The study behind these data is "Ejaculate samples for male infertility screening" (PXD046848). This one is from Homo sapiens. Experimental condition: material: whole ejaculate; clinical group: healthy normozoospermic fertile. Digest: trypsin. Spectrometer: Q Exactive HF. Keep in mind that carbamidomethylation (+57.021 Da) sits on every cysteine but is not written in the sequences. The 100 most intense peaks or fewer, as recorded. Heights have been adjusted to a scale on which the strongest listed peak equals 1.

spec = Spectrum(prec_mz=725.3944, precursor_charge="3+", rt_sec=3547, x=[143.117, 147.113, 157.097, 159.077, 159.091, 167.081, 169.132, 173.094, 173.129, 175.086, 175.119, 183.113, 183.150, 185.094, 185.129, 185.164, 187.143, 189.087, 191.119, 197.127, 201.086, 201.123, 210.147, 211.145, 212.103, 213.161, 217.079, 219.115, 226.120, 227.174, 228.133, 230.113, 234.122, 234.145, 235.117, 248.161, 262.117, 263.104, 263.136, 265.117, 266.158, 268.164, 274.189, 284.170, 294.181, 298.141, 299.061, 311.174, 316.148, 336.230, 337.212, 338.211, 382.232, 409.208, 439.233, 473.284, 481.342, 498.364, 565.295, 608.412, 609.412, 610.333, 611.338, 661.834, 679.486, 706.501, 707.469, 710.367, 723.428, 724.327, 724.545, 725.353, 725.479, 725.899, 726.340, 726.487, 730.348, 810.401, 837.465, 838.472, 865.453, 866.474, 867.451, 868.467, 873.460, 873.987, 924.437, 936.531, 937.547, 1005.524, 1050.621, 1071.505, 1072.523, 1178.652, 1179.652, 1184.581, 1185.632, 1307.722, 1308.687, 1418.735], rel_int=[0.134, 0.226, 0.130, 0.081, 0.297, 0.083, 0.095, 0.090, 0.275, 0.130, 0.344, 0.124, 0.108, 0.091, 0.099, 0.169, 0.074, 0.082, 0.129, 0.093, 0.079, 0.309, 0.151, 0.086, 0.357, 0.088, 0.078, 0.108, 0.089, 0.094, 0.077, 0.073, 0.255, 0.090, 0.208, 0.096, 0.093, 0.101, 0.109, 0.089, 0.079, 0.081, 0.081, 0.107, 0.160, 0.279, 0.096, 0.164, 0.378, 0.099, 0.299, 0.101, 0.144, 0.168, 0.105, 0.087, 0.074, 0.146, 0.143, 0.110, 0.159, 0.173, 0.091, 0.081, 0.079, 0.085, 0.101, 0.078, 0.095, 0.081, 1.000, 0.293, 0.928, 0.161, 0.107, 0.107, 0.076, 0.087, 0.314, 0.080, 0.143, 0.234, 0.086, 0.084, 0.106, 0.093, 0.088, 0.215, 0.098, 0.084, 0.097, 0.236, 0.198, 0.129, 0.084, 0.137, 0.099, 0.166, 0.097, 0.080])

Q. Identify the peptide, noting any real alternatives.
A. VTDLPNVQEEIVNIHNALR
P(correct): 0.99
Not ruled out: none close

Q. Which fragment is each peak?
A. b3 316.148, y1 175.119, y7 837.465, b2 201.123, b3-H2O 298.141, a2 173.129, y8 936.531, y5 610.333, y11 1307.722, y10 1178.652, b2-H2O 183.113, y15^2 873.460, y6 723.428, y5 iso1 611.338, y4 473.284, b8 867.451, y10 iso1 1179.652, y7 iso1 838.472, y12-NH3 1418.735

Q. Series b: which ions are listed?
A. b2, b3 and b8.

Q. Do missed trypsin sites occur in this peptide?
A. No.

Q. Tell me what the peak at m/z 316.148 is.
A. That peak, m/z 316.148, is b3: the first 3 residues (VTD), charge 1+.